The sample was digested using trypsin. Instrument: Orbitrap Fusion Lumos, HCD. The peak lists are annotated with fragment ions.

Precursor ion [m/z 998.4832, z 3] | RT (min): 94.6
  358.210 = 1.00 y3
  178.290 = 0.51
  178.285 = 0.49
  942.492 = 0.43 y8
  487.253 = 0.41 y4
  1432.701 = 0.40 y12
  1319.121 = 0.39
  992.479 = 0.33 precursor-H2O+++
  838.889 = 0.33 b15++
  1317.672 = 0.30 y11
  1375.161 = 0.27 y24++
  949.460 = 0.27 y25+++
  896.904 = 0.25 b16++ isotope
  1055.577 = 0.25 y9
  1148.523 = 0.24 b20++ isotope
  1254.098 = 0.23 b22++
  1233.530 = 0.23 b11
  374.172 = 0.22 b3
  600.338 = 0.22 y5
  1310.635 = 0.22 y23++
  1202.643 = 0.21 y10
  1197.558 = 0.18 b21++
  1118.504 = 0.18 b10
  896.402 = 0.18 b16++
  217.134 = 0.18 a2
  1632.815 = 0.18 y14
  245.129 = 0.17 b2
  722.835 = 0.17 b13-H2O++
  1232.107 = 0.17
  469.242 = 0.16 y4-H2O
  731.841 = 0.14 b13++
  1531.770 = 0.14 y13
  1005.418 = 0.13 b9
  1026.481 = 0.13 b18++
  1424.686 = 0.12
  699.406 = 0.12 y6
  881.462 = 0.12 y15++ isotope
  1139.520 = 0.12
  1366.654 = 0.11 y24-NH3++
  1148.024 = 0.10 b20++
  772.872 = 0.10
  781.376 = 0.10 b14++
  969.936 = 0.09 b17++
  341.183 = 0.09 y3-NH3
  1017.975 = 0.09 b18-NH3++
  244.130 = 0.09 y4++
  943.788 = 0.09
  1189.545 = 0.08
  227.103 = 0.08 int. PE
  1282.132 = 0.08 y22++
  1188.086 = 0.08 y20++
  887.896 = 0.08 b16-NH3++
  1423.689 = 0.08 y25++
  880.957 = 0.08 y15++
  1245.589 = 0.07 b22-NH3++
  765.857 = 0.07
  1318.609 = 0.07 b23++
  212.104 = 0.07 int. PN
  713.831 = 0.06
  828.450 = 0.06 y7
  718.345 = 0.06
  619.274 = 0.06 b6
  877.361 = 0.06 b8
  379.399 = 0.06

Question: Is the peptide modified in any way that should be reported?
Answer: No, none.

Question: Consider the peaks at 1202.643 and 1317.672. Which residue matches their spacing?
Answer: The peaks are 115.029 apart, matching aspartate (D) with residue mass 115.027.

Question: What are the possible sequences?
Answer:
#1 FPEGTSEEQIDKTVDDFINEVIEPNK - near certain, 99%